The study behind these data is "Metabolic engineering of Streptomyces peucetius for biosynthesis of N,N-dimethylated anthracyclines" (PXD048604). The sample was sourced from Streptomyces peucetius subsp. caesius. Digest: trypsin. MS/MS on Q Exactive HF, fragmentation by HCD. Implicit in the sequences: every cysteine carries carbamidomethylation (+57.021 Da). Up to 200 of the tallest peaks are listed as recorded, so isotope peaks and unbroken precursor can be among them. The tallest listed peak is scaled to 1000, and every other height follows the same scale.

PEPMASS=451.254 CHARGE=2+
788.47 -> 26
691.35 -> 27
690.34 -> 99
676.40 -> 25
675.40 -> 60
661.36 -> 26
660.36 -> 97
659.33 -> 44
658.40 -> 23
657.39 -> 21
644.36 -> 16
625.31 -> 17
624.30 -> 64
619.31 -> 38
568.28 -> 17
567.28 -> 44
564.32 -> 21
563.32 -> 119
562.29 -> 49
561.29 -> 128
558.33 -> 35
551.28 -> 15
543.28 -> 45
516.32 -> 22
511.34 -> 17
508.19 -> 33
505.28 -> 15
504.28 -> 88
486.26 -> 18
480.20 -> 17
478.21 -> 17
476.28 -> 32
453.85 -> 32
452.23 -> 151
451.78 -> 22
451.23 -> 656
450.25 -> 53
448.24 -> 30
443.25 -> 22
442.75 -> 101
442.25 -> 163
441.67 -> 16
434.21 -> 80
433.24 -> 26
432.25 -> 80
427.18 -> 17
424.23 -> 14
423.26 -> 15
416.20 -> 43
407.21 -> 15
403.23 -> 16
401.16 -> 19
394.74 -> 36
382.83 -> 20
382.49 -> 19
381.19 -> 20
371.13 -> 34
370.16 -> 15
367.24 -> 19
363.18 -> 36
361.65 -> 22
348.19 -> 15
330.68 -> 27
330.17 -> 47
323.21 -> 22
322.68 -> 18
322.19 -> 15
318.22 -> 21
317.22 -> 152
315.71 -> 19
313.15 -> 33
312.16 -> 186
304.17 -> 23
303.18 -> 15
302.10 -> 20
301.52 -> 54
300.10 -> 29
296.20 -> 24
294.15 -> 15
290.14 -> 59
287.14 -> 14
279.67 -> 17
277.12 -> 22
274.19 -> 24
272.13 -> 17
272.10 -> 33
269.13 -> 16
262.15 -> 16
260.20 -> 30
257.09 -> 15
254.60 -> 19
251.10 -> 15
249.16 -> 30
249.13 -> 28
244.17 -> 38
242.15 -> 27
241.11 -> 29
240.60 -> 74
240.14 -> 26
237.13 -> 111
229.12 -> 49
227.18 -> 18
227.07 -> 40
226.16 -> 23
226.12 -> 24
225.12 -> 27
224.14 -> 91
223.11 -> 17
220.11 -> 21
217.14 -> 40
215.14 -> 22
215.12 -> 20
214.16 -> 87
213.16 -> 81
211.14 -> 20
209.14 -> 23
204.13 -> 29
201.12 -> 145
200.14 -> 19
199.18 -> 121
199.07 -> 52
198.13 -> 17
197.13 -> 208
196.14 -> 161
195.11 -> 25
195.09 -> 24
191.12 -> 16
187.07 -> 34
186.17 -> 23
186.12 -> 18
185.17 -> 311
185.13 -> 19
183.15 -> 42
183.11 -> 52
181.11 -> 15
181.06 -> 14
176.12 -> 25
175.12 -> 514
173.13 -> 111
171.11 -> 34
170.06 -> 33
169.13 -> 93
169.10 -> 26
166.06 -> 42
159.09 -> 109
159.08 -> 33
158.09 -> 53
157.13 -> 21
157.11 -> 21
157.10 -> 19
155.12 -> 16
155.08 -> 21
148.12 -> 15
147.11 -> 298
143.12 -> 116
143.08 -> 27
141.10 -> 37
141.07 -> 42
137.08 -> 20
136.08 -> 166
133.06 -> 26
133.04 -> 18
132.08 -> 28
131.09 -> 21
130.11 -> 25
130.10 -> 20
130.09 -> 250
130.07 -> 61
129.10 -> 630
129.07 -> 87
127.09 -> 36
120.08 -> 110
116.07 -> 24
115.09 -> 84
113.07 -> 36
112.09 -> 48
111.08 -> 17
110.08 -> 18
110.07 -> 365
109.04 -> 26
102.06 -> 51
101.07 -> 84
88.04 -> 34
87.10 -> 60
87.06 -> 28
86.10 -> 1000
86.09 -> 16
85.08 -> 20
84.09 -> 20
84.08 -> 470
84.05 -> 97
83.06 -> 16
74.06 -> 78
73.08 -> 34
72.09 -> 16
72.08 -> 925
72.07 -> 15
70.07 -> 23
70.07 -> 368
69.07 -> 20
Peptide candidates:
  QLVEDGIK	99%
Modified residues: none | Monoisotopic mass: 900.4916 Da | Intensity explained: 39% | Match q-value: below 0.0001 | Neutral mass: 900.493 Da | Residues whose order the peaks leave open: Q1-L2
Fragment annotation: imm. V (72.08) | imm. V 13C (73.08) | imm. E-H2O (84.05) | imm. K-NH3 (84.08) | imm. K-NH3 13C (85.08) | imm. L/I (86.10) | imm. L/I 13C (87.10) | imm. D (88.04) | a(1) (101.07) | imm. E (102.06) | y(1)-H2O (129.10) | y(1)-NH3 (130.09) | y(1)-NH3 13C (131.09) | y(1) (147.11) | y(1) 13C (148.12) | a(2) (214.16) | b(2)-H2O (224.14) | b(2)-NH3 (225.12) | b(2) (242.15) | y(2) (260.20) | internal EDG (302.10) | y(3) (317.22) | y(3) 13C (318.22) | b(3)-H2O (323.21) | y(6)^2 (330.68) | y(4) (432.25) | prec-H2O^2 (442.25) | prec-H2O^2 13C (442.75) | prec-H2O^2 13C2 (443.25) | y(5)-H2O (543.28) | y(5) (561.29) | b(5)-H2O (567.28) | b(6)-H2O (624.30) | b(6)-H2O 13C (625.31) | y(6) (660.36) | y(6) 13C (661.36)
Probable co-eluting peptide: LLQRFPK, 2+, precursor 451.29. Ions: b(2) (227.18) | y(2) (244.17) | b(4) (511.34) | b(5) (658.40) | y(5) (675.40) | y(6) (788.47)